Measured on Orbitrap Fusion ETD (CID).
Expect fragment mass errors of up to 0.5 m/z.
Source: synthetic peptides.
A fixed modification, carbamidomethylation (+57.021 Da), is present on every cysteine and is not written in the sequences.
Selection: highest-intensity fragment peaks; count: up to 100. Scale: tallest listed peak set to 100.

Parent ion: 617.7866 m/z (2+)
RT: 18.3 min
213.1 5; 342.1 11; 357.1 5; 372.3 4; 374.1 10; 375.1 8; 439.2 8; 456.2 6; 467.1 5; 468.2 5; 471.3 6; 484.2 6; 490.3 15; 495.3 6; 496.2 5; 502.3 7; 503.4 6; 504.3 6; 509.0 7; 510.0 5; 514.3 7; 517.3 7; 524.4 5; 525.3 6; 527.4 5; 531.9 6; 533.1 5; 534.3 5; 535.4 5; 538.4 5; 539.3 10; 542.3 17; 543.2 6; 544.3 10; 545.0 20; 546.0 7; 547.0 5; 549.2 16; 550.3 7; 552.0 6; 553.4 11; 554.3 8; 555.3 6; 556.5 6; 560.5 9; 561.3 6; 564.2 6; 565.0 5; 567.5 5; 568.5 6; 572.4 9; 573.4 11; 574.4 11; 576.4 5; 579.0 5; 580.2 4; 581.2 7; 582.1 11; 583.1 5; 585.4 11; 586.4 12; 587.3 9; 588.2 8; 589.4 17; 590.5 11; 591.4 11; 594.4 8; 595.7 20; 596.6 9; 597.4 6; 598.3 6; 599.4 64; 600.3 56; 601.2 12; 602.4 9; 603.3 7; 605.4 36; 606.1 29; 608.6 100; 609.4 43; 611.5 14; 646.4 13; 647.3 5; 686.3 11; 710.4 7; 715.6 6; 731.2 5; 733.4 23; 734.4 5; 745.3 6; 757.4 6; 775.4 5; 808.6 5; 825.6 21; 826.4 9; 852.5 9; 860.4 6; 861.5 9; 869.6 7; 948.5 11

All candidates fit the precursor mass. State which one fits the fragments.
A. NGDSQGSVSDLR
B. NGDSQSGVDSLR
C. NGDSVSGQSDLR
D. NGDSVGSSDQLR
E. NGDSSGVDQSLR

Answer B: NGDSQSGVDSLR.

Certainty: near certain
Matched peaks:
- parent-H2O²⁺, 608.6
- y7, 733.4
- y5, 589.4
- y4, 490.3
- y6, 646.4
- y9, 948.5
- b4, 374.1
- y8, 861.5
- b5, 502.3
- b5-H2O, 484.2
- b9, 860.4
- b8, 745.3
- y7 M+1, 734.4
- b4-NH3, 357.1
- y6 M+1, 647.3